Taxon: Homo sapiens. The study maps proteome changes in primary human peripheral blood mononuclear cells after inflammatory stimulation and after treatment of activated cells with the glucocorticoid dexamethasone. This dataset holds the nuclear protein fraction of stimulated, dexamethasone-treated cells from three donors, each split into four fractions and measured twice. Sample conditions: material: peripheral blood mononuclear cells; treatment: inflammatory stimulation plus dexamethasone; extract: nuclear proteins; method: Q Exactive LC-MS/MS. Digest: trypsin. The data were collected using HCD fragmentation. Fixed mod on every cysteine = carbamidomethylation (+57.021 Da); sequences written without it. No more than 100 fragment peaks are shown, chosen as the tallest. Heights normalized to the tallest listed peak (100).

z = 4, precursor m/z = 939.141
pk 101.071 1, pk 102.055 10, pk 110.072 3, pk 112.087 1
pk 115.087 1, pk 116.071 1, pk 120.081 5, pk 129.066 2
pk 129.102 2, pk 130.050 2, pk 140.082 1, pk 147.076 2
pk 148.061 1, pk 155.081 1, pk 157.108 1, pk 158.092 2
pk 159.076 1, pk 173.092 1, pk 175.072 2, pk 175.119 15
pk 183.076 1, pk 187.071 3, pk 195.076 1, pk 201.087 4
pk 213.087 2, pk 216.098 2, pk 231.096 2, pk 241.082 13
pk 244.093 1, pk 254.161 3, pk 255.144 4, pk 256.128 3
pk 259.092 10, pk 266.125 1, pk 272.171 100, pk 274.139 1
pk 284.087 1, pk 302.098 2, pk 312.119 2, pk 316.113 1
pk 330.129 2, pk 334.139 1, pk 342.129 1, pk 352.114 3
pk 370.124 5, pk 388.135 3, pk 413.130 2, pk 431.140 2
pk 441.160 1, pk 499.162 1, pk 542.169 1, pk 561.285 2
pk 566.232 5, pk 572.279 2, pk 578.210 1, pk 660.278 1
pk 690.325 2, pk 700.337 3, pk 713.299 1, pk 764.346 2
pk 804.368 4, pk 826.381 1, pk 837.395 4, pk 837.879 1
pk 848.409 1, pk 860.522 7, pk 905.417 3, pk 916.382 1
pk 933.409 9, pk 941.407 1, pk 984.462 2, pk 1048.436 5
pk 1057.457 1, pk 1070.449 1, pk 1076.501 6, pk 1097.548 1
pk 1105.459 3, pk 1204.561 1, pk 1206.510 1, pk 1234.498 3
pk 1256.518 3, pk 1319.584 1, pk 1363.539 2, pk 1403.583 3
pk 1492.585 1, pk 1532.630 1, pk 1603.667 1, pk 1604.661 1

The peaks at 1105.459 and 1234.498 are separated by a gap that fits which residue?
Here the gap is 129.039, a match for glutamate (E) with its residue mass of 129.043.

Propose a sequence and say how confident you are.
SSVMRENEN[+0.9840]GEEEEEEAEFGEEDLFHQQGDPR
Conf.: 99%

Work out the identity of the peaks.
- immonium Q, 101.071
- immonium E, 102.055
- immonium H, 110.072
- immonium R-NH3, 112.087
- immonium F, 120.081
- a2, 147.076
- y1-H2O, 157.108
- y1-NH3, 158.092
- int GE-CO, 159.076
- int EA-CO, 173.092
- b2, 175.072
- y1, 175.119
- int EA-H2O, 183.076
- int GE, 187.071
- int EA, 201.087
- int DP, 213.087
- int EN-CO, 216.098
- int EE-CO, 231.096
- int EE-H2O, 241.082
- int EN, 244.093
- y2-H2O, 254.161
- y2-NH3, 255.144
- b3-H2O, 256.128
- int EE, 259.092
- int HQ, 266.125
- y2, 272.171
- b3, 274.139
- int EN[+0.9840]G-H2O, 284.087
- int EN[+0.9840]G, 302.098
- int EEA-H2O, 312.119
- int GEE, 316.113
- int EEA, 330.129
- int EFG, 334.139
- int EEE-H2O, 370.124
- int EEE, 388.135
- int EN[+0.9840]GE, 431.140
- b5, 561.285
- y5, 572.279
- b6, 690.325
- y6, 700.337
- y13^2, 764.346
- b7, 804.368
- y7, 837.395
- y14^2, 837.879
- a8, 905.417
- b8-NH3, 916.382
- b8, 933.409
- y8, 984.462
- b9, 1048.436
- y9, 1097.548
- b10, 1105.459
- a11, 1206.510
- b11, 1234.498
- b12, 1363.539
- b13, 1492.585

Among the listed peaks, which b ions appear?
b2, b3, b5, b6, b7, b8, b9, b10, b11, b12 and b13.

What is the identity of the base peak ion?
m/z 272.171 represents y2, namely the last 2 residues (PR), charge 1+.